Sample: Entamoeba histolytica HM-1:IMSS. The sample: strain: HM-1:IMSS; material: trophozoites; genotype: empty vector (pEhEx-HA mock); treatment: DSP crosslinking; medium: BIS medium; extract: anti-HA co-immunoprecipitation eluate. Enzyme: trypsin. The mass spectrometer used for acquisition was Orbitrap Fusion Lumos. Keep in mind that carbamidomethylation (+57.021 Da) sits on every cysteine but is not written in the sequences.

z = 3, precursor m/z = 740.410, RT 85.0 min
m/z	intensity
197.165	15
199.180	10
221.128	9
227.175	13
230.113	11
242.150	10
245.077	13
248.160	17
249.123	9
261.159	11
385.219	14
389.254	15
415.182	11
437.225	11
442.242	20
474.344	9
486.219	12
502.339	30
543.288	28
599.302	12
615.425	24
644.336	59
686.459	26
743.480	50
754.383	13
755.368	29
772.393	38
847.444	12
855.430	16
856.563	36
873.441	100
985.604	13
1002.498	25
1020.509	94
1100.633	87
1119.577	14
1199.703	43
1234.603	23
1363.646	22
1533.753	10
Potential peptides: {"KFLILAGIEDVFTQTTGHTK": "99%"}
Theoretical neutral mass: 2218.1998 Da
Cleavages seen: 16 of 19
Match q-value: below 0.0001
Source protein: Small ribosomal subunit protein uS5 (EHI_020280, C4M7U0)
Observed mass: 2218.208 Da
Stretches of unproven order: K1-L3, T19-K20
Peak annotations: 199.180 [int. LI-CO] | 221.128 [int. FT-CO] | 227.175 [int. LI] | 230.113 [int. TQ] | 242.150 [int. LAG] | 245.077 [int. ED] | 248.160 [y2] | 249.123 [int. FT] | 261.159 [int. FL] | 385.219 [y3] | 389.254 [b3] | 415.182 [int. GIED] | 437.225 [y8 2+] | 442.242 [y4] | 474.344 [a4] | 502.339 [b4] | 543.288 [y5] | 615.425 [b5] | 644.336 [y6] | 686.459 [b6] | 743.480 [b7] | 754.383 [y7-H2O] | 755.368 [y7-NH3] | 772.393 [y7] | 855.430 [y8-H2O] | 856.563 [b8] | 873.441 [y8] | 985.604 [b9] | 1002.498 [y9-H2O] | 1020.509 [y9] | 1100.633 [b10] | 1119.577 [y10] | 1199.703 [b11] | 1234.603 [y11] | 1363.646 [y12] | 1533.753 [y14]